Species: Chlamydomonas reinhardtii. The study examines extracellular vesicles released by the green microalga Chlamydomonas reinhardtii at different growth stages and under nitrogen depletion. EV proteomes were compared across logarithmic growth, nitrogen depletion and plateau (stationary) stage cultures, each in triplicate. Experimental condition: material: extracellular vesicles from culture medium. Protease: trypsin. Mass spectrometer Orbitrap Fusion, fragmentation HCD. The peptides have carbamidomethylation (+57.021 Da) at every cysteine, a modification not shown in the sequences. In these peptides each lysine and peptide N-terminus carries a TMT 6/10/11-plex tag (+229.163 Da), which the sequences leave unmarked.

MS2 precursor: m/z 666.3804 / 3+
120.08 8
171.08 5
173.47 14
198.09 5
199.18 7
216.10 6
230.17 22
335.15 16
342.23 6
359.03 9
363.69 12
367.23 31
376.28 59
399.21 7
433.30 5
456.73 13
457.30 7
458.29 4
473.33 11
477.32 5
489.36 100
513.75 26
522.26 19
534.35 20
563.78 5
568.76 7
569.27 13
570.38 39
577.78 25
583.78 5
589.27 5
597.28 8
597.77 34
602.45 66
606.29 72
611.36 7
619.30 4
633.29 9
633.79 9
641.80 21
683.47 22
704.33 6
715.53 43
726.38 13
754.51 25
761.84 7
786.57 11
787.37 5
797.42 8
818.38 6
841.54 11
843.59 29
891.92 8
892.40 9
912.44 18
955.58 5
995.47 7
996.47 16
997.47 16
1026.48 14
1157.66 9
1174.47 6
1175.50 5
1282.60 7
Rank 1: HPFDADNQGALILK (prob. 99%)
Elemental formula: C85[13C]8H147N21[15N]2O25
Theoretical neutral mass: 1996.1148 Da
Explained intensity: 65%
Cleavages seen: 11 of 13
Protein: non-specific serine/threonine protein kinase (CHLRE_05g232750v5, Q6UPR2)
Stretches of unproven order: P2-D4
Peak identities:
* 376.28 = y1+
* 489.36 = y2+
* 602.45 = y3+
* 715.53 = y4+
* 786.57 = y5+
* 843.59 = y6+
* 367.23 = b1+
* 726.38 = b4+
* 363.69 = b4++
* 797.42 = b5+
* 399.21 = b5++
* 912.44 = b6+
* 456.73 = b6++
* 1026.48 = b7+
* 513.75 = b7++
* 577.78 = b8++
* 606.29 = b9++
* 1282.60 = b10+
* 641.80 = b10++
* 568.76 = b8-H2O++
* 569.27 = b8-NH3++
* 597.28 = b9-H2O++
* 597.77 = b9-NH3++
* 633.29 = b10-NH3++
* 120.08 = immonium F
* 230.17 = whole tag
* 633.79 = b10-NH3++ M+1